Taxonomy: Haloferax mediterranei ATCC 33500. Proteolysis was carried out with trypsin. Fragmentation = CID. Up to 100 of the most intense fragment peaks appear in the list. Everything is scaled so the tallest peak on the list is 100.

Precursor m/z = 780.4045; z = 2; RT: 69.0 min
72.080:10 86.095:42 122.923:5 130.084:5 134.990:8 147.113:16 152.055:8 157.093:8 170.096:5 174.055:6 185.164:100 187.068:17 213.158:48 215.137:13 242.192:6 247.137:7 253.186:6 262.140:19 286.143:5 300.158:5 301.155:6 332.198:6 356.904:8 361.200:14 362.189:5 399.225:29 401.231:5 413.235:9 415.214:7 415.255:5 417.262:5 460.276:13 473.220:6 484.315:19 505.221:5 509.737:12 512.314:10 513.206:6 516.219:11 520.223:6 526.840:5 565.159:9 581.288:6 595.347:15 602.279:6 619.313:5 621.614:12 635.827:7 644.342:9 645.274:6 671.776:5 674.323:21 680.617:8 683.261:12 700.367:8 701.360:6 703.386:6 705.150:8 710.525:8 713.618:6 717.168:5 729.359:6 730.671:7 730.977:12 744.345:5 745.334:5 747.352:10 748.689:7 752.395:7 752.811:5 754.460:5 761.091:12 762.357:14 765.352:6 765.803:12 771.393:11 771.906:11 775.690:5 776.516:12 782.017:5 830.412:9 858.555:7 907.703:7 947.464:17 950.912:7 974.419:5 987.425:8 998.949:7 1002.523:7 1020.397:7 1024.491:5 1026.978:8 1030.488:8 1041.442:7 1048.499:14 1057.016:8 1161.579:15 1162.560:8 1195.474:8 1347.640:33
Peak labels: {"imm. V": 72.080, "imm. L/I": 86.095, "y1-NH3+": 130.084, "y1+": 147.113, "a2+": 185.164, "b2+": 213.158, "internal LT": 215.137, "y2+": 262.140, "internal GEL": 300.158, "b4+": 399.225, "y4+": 460.276, "a5+": 484.315, "b5+": 512.314, "y10++": 581.288, "b6-H2O+": 595.347, "y12++": 674.323, "y6+": 703.386, "prec-H2O++": 771.393, "y9-H2O+": 1030.488, "y9+": 1048.499, "y10+": 1161.579, "y12+": 1347.640}
Best hit: IVGELTDEGWVVDK
Probability correct: 0.99
Mods: none; Theoretical neutral mass: 1558.7879 Da; Precursor mass error: +4.2 ppm; Cleavages seen: 7 of 13; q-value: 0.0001; Protein: 6-carboxy-5,6,7,8-tetrahydropterin synthase (ptpS, I3R5K5); Protein's organism: Haloferax mediterranei; Measured neutral mass: 1558.794 Da